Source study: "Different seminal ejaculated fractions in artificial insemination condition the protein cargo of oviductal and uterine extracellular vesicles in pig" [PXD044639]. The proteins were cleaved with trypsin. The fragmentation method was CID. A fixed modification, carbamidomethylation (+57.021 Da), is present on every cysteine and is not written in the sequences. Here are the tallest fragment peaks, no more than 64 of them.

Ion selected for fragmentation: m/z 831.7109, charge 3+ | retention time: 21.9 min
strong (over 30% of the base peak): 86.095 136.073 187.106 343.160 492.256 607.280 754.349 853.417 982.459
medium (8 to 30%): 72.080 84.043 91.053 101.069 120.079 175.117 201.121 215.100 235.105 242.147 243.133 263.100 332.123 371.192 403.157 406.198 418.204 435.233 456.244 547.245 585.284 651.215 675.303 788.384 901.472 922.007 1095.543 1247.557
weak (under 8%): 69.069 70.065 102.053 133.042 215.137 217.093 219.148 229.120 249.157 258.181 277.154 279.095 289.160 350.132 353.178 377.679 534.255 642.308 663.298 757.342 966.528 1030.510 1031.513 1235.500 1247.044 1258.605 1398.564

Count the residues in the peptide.
The peptide is 21 residues long.

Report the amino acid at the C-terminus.
R (arginine).

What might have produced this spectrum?
1. DVQLEGGCNFDYIEVFDGPYR: 99%

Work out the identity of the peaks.
* 86.095 = immonium L/I
* 492.256 = y4
* 136.073 = immonium Y
* 754.349 = y6
* 343.160 = b3
* 982.459 = y8
* 607.280 = y5
* 853.417 = y7
* 187.106 = a2
* 101.069 = immonium Q
* 120.079 = immonium F
* 456.244 = b4
* 72.080 = immonium V
* 215.100 = b2
* 585.284 = b5
* 243.133 = internal LE
* 435.233 = y3
* 175.117 = y1
* 418.204 = y3-NH3
* 235.105 = internal FD-CO
* 263.100 = internal FD
* 371.192 = internal QLE
* 242.147 = internal QL
* 1095.543 = y9
* 406.198 = internal YIE
* 1235.500 = b11
* 102.053 = immonium E
* 1247.044 = precursor 2+
* 249.157 = internal YI-CO
* 1398.564 = b12
* 353.178 = internal QLE-H2O
* 70.065 = immonium P
* 279.095 = internal DY
* 1258.605 = y10
* 133.042 = immonium C(cam)
* 277.154 = internal YI
* 642.308 = b6
* 215.137 = internal LE-CO
* 377.679 = y6 2+

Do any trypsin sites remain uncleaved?
No missed sites.

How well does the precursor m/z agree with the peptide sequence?
From the calculated m/z, 831.7058, an error of +6.2 ppm follows.

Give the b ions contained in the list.
b2, b3, b4, b5, b6, b11 and b12.